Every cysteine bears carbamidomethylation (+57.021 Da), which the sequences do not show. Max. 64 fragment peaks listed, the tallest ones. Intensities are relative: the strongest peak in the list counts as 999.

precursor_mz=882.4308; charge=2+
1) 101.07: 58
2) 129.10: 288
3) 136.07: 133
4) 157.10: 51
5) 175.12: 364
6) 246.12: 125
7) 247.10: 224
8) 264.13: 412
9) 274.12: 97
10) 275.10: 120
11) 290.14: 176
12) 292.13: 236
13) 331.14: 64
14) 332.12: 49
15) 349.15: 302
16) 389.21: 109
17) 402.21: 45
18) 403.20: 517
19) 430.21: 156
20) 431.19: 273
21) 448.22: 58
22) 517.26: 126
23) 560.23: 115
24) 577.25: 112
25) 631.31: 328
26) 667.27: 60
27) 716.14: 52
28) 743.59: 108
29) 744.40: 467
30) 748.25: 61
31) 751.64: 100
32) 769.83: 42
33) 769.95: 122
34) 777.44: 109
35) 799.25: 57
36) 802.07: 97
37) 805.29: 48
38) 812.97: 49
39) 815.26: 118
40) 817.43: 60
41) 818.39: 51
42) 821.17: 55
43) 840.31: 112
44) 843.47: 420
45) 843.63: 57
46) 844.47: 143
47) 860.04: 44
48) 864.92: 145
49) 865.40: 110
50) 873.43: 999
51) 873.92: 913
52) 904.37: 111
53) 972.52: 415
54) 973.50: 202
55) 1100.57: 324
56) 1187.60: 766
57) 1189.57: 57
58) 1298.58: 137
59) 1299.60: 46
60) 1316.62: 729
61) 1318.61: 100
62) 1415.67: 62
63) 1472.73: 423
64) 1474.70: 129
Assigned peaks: parent-H2O 2+ (873.43), parent-NH3 2+ (873.92), y10 (1187.60), y11 (1316.62), y6 (744.40), y13 (1472.73), y7 (843.47), y8 (972.52), a2 (264.13), y1 (175.12), y5 (631.31), y9 (1100.57), b3 (349.15), int GV-CO (129.10), b4-NH3 (431.19), b2 (292.13), y2 (290.14), b4-H2O (430.21), imm. Y (136.07), b13 (1474.70), y4 (517.26), b2-NH3 (275.10), b5-NH3 (560.23), b5 (577.25), b8-NH3 (904.37), y3 (389.21), b2-H2O (274.12), b3-H2O (331.14), y12 (1415.67), a1 (101.07), b4 (448.22), y14 2+ (818.39), int GV (157.10), b3-NH3 (332.12), y11-NH3 (1299.60)
Interpretation: QYGVESQEVLNQVDR, probability 99%
PTMs: none
Calculated mass: 1762.8486 Da
Mass error: -0.9 ppm
Backbone bonds with an ion: 14 of 14
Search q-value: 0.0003
Protein match: Protein YukE (yukE, C0SP85)

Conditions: Organism: Bacillus subtilis. Proteins were proteolysed with trypsin. Instrument of acquisition: Q Exactive.